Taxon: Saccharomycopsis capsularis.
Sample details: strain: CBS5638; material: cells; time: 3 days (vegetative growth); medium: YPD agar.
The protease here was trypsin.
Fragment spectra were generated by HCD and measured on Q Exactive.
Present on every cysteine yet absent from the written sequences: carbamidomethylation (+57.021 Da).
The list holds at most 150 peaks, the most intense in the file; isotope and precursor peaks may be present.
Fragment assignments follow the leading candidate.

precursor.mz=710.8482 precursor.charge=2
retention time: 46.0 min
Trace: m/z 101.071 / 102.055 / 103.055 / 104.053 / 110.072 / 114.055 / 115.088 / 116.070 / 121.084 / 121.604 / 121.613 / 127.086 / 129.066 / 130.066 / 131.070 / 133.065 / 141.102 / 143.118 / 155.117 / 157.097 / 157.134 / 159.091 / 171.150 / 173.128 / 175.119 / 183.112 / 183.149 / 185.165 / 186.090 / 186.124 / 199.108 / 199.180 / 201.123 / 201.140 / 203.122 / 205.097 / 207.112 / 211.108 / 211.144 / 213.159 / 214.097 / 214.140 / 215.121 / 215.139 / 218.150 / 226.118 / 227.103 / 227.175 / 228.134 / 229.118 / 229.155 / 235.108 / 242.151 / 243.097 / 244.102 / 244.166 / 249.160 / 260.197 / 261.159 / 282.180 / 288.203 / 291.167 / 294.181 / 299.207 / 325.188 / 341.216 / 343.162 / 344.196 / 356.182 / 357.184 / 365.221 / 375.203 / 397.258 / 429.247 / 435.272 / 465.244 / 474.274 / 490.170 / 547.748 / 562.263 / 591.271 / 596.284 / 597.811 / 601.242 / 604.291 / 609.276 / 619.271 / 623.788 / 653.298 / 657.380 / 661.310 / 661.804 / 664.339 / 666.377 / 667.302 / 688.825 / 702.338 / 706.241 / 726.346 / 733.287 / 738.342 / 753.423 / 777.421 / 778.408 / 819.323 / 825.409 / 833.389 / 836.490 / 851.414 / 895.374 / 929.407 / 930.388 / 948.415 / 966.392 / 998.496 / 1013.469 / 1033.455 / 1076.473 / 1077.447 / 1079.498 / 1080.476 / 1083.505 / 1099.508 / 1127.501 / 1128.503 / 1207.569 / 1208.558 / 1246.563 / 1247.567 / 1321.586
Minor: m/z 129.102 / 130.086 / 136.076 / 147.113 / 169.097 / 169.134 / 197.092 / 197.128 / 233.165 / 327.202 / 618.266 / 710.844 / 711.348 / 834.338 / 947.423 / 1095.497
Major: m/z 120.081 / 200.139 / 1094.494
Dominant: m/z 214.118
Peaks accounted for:
y1 +K 147.113
y2 +F 294.181
y4 +GN 465.244
y5 +M 596.284
y6 +D(na) 733.287
y7 +T 834.338
y8 +L 947.423
y9 +F 1094.494
y9^2 547.748
y10 +I 1207.569
y10^2 604.291
y11^2 +N 661.310
b2 +VN 214.118
b3 +I 327.202
b4 +F 474.274
b7 +LTD(na) 825.409
b9 +MG 1013.469
b10 +N 1127.501
y1-18 129.102
y1-17 130.086
y8-18 929.407
y8-17 930.388
y9-18 1076.473
y9-17 1077.447
b2-17 197.092
a2 186.124
a3 299.207
p-17^2 702.338
p^2 710.844
LT-18 internal 197.128
NI-28 internal 200.139
LT internal 215.139
NI internal 228.134
IF-28 internal 233.165
IF internal 261.159
NIF internal 375.203
M immonium 104.053
F immonium 120.081
F immonium 13C 121.084
b2 13C 215.121
p^2 13C 711.348
y9 13C 1095.497
b10 13C 1128.503
Top hit: VNIFLTDMGNFK with a sodium ion in place of a proton (+21.982 Da) (unlocalised) [0.90]
Measured neutral mass: 1419.682 Da